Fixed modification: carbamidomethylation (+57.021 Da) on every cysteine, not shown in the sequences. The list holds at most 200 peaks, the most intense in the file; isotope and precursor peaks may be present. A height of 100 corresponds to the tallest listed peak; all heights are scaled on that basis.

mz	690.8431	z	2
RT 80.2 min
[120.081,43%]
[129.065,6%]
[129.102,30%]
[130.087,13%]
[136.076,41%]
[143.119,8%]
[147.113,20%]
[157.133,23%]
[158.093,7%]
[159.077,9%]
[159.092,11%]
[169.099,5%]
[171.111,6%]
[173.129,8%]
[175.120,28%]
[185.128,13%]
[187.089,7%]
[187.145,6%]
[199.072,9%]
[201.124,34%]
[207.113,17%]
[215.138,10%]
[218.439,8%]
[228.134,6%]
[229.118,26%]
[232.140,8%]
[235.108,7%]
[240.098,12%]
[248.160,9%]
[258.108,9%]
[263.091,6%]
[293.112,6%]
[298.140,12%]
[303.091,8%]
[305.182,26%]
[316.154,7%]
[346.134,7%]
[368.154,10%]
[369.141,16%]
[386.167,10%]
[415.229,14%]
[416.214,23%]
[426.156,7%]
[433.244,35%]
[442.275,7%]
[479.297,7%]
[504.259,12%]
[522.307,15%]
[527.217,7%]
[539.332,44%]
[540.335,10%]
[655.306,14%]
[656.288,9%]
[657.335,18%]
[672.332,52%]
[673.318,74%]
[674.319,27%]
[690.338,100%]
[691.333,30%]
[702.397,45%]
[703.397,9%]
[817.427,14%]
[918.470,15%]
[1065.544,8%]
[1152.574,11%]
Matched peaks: y1 +R 175.12, y2 +G 232.14, y4 +PL 442.28, y5 +P 539.33, y6 +Y 702.40, y7 +D 817.43, y8 +T 918.47, y9 +F 1065.54, y10 +S 1152.57, b2 +VE 229.12, b3 +S 316.15, y1-NH3 158.09, y5-NH3 522.31, b3-H2O 298.14, a2 201.12, internal FTDY 527.22, imm. F 120.08, imm. Y 136.08, y5 isotope 540.34, y6 isotope 703.40
Best match: VESFTDYPPLGR
Confidence in the match: very high, 99%
Chemical formula: C63H93N15O20 | Calculated mass: 1379.6721 Da | Precursor error: -0.3 ppm | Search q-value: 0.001 | Source protein: Elongation factor 1-alpha (TEF1, A0A229Y823) | Location: 411-422 | Neutral mass: 1379.672 Da

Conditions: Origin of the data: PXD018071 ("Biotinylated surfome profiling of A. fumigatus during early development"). Derived from Aspergillus fumigatus CEA10. Surface biotinylation, bead disruption, PBS then SDS extraction, streptavidin enrichment, trypsin/Lys-C digestion, nanoLC Q Exactive HF data-dependent MS2 (Top15), two analytical replicates. Sample details: strain: CEA10; extract: SDS buffer extract. Enzyme used for proteolysis: trypsin. The peptides were measured on Q Exactive HF.